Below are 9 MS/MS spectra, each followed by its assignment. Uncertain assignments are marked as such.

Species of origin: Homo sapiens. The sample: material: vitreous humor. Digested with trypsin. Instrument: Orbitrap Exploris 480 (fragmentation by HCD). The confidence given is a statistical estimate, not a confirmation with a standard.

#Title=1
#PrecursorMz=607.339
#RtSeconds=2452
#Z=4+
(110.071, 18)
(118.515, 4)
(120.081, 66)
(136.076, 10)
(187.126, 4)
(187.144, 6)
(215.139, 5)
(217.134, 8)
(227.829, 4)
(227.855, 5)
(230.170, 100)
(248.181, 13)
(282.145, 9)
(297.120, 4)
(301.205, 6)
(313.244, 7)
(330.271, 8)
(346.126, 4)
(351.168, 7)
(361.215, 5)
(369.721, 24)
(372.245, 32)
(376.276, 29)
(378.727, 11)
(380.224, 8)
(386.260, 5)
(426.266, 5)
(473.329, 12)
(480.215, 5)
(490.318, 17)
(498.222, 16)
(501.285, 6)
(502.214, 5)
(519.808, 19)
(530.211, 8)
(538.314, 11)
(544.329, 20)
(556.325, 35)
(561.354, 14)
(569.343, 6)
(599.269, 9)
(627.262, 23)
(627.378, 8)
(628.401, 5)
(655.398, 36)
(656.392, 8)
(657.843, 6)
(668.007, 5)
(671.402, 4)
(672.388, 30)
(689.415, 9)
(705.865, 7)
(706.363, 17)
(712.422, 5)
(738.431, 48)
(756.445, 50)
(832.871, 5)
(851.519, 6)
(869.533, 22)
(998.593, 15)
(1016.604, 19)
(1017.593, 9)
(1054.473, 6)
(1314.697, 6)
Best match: not identified

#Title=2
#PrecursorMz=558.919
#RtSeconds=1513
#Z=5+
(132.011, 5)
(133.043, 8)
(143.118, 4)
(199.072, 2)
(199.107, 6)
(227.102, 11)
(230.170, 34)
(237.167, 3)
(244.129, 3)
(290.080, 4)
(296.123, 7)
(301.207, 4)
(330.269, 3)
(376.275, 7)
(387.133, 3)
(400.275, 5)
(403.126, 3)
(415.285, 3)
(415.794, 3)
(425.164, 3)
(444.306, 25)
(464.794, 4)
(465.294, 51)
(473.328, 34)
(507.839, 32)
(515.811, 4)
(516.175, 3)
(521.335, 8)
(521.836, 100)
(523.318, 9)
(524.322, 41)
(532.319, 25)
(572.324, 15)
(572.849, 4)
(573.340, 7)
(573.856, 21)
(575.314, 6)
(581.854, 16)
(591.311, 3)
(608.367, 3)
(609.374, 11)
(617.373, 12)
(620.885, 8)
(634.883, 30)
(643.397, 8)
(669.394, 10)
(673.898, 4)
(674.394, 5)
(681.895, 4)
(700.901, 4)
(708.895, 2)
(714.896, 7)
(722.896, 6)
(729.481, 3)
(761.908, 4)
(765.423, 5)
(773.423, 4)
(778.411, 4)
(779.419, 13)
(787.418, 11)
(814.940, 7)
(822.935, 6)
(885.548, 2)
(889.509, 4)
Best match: not identified

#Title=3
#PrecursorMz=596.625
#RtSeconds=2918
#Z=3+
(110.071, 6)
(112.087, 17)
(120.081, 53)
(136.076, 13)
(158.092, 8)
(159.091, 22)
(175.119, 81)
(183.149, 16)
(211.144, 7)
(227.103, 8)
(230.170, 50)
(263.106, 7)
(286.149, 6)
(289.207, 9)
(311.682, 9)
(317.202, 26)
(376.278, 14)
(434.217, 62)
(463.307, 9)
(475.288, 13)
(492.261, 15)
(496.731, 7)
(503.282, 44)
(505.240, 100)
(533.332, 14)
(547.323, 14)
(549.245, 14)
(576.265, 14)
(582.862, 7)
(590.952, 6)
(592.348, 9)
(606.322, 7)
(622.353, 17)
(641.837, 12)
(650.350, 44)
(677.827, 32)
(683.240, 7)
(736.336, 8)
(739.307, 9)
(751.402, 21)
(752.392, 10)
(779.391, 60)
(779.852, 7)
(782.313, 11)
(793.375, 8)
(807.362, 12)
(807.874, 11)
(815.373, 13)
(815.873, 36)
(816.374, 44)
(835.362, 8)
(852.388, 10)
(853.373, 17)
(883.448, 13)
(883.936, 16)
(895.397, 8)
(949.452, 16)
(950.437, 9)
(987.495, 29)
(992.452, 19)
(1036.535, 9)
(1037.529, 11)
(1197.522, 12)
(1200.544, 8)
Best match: [TMT6plex]-SWFEPLVEDMQR, carrying a sodium ion in place of a proton (+21.982 Da) at an undetermined site
Confidence: 90%
Labelled peaks: 112.087 is imm R-NH3; 120.081 is imm F; 158.092 is y1-NH3+; 159.091 is imm W; 175.119 is y1+; 183.149 is internal-PL-CO; 211.144 is internal-PL; 227.103 is internal-EP; 230.170 is tag ion; 286.149 is y2-NH3+; 289.207 is a1+; 317.202 is b1+; 434.217 is y3+; 475.288 is a2+; 496.731 is y8-NH3++; 503.282 is b2+; 505.240 is y8++; 549.245 is y4+; 576.265 is internal-PLVE[Cation:Na]D; 590.952 is parent-NH3+++; 622.353 is a3+; 650.350 is b3+; 683.240 is y5-NH3+; 736.336 is y11++; 751.402 is a4+; 779.391 is b4+; 782.313 is y6-NH3+; 895.397 is y7-NH3+; 992.452 is y8-NH3+

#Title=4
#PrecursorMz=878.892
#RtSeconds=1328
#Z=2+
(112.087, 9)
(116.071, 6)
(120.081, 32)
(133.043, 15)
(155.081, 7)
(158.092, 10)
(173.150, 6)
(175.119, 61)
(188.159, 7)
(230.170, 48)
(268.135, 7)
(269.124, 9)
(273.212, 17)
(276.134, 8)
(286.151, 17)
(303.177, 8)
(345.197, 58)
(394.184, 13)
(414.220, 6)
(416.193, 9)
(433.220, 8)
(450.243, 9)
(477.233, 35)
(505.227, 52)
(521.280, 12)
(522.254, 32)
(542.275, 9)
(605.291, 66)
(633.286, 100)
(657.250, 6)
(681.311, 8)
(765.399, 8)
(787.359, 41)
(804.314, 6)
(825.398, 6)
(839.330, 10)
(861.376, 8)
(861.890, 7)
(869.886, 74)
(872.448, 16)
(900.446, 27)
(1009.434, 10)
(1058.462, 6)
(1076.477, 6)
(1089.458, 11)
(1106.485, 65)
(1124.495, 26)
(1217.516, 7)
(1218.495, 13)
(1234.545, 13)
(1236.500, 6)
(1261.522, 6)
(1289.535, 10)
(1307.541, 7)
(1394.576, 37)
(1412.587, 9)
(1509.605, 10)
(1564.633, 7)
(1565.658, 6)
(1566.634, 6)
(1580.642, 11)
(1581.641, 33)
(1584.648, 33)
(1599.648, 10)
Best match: no confident match

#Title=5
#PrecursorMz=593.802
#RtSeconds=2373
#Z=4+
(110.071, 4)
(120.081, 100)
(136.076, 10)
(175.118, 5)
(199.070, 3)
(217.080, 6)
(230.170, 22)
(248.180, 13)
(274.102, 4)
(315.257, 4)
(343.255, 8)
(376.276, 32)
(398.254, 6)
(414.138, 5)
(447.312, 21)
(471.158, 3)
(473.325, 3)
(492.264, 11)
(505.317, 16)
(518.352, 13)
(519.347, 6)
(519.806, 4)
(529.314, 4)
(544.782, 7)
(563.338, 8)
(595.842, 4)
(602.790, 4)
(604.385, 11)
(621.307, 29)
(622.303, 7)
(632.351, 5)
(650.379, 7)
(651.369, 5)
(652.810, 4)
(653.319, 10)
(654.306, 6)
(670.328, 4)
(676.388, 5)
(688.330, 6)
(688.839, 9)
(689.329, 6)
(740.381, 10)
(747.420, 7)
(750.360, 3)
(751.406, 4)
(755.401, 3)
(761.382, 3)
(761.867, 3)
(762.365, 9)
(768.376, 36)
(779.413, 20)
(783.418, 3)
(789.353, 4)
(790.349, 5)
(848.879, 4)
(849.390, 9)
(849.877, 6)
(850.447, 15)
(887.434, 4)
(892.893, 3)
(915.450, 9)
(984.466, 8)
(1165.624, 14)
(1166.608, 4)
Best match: [TMT6plex]-LYGSEAFATDFQDSAAAK[TMT6plex], carrying a sodium ion in place of a proton (+21.982 Da) at an undetermined site
Confidence: 90%
Labelled peaks: 120.081 is imm F; 136.076 is imm Y; 199.070 is internal-SE-H2O; 217.080 is internal-SE; 230.170 is tag ion; 274.102 is internal-GSE; 315.257 is a1+; 343.255 is b1+; 376.276 is y1+; 447.312 is y2+; 518.352 is y3+; 544.782 is y8++; 563.338 is b3+; 632.351 is b4-H2O+; 650.379 is b4+; 652.810 is y10++; 688.330 is y11++; 761.867 is y12++; 779.413 is b5+; 850.447 is b6+

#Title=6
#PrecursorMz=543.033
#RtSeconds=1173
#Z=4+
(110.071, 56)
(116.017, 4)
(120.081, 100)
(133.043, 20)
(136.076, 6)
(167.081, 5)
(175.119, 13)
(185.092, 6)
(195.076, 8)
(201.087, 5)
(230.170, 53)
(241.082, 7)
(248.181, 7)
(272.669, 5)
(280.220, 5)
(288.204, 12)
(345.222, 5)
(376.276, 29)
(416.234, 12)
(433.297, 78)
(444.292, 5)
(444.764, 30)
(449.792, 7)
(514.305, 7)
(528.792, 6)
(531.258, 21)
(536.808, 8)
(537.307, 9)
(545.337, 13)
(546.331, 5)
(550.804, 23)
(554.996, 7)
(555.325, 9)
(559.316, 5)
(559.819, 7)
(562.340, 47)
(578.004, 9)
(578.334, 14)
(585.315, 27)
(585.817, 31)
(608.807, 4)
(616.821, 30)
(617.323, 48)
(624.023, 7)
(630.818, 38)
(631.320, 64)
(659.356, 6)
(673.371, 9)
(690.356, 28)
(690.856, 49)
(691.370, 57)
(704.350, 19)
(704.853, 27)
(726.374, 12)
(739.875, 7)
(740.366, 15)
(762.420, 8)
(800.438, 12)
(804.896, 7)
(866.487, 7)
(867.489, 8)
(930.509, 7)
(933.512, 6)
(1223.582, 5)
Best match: [TMT6plex]-ADDK[TMT6plex]ET[Dehydrated]C[Carbamidomethyl]FAEEGK[TMT6plex]
Confidence: 50%
Close rivals: [TMT6plex]-ADDK[TMT6plex]E[Dehydrated]TC[Carbamidomethyl]FAEEGK[TMT6plex] (confidence 40%)
Positional isomers that this scan does not fully resolve.
Labelled peaks (top candidate): 120.081 is imm F; 133.043 is imm C(cam); 201.087 is internal-AE; 230.170 is tag ion; 272.669 is y3-H2O++; 376.276 is y1+; 416.234 is b2+; 433.297 is y2+; 444.764 is b4++; 531.258 is b3+; 550.804 is b6++; 562.340 is y3+; 630.818 is b7++; 673.371 is y4-H2O+; 704.350 is b8++; 704.853 is b8++ isotope; 739.875 is b9++; 762.420 is y5+

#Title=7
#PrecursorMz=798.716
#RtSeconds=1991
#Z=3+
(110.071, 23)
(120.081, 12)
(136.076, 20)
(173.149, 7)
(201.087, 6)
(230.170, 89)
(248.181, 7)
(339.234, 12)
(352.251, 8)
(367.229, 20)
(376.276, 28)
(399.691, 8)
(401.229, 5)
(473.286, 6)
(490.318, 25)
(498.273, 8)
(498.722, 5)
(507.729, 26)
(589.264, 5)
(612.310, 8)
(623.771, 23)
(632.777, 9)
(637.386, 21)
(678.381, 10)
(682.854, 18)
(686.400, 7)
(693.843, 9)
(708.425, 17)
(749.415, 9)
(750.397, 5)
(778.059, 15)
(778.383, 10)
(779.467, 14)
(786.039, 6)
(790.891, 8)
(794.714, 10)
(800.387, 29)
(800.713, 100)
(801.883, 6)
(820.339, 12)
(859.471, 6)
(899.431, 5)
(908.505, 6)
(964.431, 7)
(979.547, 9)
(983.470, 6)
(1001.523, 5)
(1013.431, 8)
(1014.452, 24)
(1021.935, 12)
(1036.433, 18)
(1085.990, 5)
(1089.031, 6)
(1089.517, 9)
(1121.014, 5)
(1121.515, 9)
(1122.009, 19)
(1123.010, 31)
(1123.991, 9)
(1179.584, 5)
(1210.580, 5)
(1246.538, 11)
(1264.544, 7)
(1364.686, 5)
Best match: [TMT6plex]-HM[Oxidation]NADTDYSIAEAAFNK[TMT6plex] with a sodium ion in place of a proton (+21.982 Da) (unlocalised)
Confidence: 90%
Labelled peaks: 110.071 is imm H; 120.081 is imm F; 136.076 is imm Y; 230.170 is tag ion; 339.234 is a1+; 367.229 is b1+; 376.276 is y1+; 490.318 is y2+; 637.386 is y3+; 682.854 is y10++; 708.425 is y4+; 779.467 is y5+; 790.891 is y12++; 1001.523 is y7+

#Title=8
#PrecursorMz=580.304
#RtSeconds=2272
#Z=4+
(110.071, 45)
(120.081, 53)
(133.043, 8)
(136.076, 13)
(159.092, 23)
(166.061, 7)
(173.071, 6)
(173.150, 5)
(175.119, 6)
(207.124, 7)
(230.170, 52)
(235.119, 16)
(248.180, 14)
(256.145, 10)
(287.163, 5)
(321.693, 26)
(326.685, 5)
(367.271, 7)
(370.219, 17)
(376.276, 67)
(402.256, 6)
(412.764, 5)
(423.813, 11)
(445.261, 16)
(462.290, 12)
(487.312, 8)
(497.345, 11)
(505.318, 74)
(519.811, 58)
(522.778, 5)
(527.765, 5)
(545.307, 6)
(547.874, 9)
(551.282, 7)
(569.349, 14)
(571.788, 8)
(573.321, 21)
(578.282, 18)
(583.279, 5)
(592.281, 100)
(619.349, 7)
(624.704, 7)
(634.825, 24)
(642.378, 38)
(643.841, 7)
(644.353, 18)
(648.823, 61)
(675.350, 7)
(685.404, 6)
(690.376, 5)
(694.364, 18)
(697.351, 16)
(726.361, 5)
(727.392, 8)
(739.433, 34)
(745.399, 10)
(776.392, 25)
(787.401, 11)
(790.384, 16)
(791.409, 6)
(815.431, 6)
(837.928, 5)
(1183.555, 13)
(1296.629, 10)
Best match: [TMT6plex]-SGAQATWTELPWPHEK[TMT6plex] with a sodium ion in place of a proton (+21.982 Da); the site is not settled
Confidence: 90%
Labelled peaks: 110.071 is imm H; 159.092 is imm W; 207.124 is internal-PH-CO; 230.170 is tag ion; 235.119 is internal-PH; 321.693 is y3++; 370.219 is y4++; 376.276 is y1+; 445.261 is b3+; 487.312 is y2-H2O+; 505.318 is y2+; 573.321 is b4+; 642.378 is y3+; 643.841 is y8++; 644.353 is b5+; 694.364 is y9++; 727.392 is b6-H2O+; 739.433 is y4+; 745.399 is b6+; 787.401 is y10++; 837.928 is y11++; 1183.555 is b9+; 1296.629 is b10+

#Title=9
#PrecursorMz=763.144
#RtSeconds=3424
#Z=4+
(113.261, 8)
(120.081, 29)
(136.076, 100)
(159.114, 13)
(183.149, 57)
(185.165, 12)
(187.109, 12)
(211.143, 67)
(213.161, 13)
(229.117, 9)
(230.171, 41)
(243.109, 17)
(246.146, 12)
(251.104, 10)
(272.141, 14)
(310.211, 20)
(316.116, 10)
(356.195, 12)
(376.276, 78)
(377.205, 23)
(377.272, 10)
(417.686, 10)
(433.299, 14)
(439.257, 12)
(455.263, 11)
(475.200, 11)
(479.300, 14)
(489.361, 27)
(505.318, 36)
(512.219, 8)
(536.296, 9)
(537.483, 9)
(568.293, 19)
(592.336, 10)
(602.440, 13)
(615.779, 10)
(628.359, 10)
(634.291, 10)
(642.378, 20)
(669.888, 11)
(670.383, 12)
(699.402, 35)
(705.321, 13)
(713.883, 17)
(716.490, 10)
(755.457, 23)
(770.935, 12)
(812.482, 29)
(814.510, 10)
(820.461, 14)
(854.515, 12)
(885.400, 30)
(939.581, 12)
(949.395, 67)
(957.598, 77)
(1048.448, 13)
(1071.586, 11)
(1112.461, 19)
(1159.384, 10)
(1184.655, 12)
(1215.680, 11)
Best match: [TMT6plex]-M[Oxidation]PC[Carbamidomethyl]AEDYLSVVLNQLC[Carbamidomethyl]VLH[Carbamidomethyl]EK[TMT6plex]
Confidence: 70%
Labelled peaks: 136.076 is imm Y; 230.171 is tag ion; 316.116 is internal-AED; 356.195 is internal-LNQ; 376.276 is y1+; 377.205 is b1+; 455.263 is internal-VLNQ; 505.318 is y2+; 536.296 is y6++; 634.291 is b3+; 699.402 is y3+; 705.321 is b4+; 713.883 is y9++; 812.482 is y4+; 885.400 is b6-CH4SO+; 949.395 is b6+; 1071.586 is y6+; 1112.461 is b7+; 1184.655 is y7+